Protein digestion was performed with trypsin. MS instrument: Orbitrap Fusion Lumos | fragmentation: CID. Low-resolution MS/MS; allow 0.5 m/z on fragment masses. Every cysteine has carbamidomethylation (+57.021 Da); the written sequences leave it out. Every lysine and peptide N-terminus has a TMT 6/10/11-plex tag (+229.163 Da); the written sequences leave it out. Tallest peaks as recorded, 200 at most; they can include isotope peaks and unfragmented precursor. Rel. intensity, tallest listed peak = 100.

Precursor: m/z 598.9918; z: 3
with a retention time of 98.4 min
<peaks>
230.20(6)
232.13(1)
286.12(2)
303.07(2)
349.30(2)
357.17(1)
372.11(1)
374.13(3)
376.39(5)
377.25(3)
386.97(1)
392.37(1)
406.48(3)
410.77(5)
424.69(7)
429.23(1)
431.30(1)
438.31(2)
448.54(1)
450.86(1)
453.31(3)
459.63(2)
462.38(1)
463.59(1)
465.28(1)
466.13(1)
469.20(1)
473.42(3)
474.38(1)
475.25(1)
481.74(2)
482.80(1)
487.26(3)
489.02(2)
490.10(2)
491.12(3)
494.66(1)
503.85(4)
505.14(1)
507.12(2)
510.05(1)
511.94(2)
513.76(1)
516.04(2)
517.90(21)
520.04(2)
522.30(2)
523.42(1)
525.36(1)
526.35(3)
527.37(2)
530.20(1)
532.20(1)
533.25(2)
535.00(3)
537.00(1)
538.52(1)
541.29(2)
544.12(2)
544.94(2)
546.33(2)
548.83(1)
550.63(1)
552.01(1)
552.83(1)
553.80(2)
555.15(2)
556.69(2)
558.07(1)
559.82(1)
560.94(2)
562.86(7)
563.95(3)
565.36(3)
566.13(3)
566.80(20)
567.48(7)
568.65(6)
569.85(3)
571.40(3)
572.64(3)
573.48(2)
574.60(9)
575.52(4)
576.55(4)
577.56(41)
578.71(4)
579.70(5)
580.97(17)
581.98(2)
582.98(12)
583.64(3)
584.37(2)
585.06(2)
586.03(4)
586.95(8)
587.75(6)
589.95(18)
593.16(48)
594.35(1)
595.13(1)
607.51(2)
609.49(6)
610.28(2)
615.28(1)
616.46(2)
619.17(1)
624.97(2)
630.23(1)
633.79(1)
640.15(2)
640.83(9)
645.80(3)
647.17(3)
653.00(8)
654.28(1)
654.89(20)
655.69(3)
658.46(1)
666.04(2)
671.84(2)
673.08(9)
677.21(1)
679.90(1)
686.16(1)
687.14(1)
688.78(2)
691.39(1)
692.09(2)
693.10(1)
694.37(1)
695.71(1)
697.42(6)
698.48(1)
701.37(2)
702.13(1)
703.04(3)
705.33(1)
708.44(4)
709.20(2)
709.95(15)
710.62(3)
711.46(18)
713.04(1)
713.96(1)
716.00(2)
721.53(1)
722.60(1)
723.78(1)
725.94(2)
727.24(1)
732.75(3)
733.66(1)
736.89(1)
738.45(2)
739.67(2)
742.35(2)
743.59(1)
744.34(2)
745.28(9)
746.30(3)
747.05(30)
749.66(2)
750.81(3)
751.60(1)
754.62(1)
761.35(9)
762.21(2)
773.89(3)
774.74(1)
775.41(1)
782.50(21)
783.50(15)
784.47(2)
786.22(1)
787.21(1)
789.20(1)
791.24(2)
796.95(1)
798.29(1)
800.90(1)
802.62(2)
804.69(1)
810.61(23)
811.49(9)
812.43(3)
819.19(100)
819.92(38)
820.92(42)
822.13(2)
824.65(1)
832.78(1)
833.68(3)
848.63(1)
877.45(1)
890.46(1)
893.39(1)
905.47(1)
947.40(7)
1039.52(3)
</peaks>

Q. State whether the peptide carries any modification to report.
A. No, none to report.

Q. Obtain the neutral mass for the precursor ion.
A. (m/z − 1.00728) × 3 = 1793.954 Da.

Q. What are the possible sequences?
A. FNKGENCIAAGR
Estimated confidence: very strong, 99%

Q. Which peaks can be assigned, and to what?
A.
374.13,y4
487.26,y5
517.90,b5^2+
574.60,b6^2+
593.16,prec-H2O^3+
654.89,b7^2+
709.95,y11^2+
711.46,b8^2+
747.05,b9^2+
761.35,y7
762.21,y7 isotope
782.50,b10^2+
947.40,y9